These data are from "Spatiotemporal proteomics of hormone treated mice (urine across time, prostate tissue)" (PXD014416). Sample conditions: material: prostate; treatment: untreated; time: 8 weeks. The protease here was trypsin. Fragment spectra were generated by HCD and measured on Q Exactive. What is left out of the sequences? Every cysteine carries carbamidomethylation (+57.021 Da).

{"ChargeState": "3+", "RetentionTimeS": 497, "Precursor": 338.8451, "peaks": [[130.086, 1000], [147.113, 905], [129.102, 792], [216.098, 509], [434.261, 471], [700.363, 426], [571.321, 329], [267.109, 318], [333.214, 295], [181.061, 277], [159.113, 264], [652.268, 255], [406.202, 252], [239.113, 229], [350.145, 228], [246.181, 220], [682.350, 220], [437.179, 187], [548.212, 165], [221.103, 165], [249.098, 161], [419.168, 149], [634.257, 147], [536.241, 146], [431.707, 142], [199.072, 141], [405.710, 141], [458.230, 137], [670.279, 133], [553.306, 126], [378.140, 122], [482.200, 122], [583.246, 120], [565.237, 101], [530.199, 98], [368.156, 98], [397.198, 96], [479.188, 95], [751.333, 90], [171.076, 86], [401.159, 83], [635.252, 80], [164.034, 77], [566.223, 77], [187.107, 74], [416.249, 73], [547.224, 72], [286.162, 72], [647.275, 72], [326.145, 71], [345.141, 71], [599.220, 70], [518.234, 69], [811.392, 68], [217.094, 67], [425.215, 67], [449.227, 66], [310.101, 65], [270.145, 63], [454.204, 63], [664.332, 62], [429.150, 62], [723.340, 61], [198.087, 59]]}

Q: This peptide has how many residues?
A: The peptide is 9 residues long.

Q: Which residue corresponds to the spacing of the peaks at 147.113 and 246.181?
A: Spacing 99.068 -> valine (V), residue mass 99.068.

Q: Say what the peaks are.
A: 147.113 y(1) | 246.181 y(2) | 333.214 y(3) | 434.261 y(4) | 571.321 y(5) | 286.162 y(5)^2 | 700.363 y(6) | 458.230 y(8)^2 | 187.107 b(2) | 129.102 y(1)-H2O | 130.086 y(1)-NH3 | 416.249 y(4)-H2O | 553.306 y(5)-H2O | 682.350 y(6)-H2O | 811.392 y(7)-NH3 | 405.710 y(7)-H2O^2 | 406.202 y(7)-NH3^2 | 449.227 y(8)-H2O^2 | 751.333 b(7)-H2O | 159.113 a(2) | 198.087 internal SQ-H2O | 216.098 internal SQ | 221.103 internal HT-H2O | 239.113 internal HT | 249.098 internal EH-H2O | 267.109 internal EH | 326.145 internal HTS | 345.141 internal SQE | 350.145 internal EHT-H2O | 368.156 internal EHT | 425.215 internal HTSV | 482.200 internal SQEH

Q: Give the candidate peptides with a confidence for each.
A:
1) VSQEHTSVK (99%)